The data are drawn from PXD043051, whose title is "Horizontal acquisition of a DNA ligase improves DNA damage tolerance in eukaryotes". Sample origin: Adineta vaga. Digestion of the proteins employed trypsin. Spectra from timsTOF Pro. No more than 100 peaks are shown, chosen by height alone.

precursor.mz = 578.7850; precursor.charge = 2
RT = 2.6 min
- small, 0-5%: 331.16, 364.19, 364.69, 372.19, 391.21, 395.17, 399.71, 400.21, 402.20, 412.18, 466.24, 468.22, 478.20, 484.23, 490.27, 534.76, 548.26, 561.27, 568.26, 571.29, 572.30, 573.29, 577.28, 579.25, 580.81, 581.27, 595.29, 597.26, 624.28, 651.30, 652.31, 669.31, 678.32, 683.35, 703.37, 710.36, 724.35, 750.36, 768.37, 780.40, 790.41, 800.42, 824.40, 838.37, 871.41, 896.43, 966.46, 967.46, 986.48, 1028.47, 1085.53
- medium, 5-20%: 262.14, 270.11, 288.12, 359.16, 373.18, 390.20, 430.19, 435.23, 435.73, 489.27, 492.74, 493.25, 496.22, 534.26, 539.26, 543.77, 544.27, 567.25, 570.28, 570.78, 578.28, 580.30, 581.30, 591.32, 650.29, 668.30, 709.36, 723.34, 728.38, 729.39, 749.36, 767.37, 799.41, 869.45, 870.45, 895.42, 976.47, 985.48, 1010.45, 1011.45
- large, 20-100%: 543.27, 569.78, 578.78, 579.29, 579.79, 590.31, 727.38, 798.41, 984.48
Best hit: no confident match
Measured neutral mass: 1155.555 Da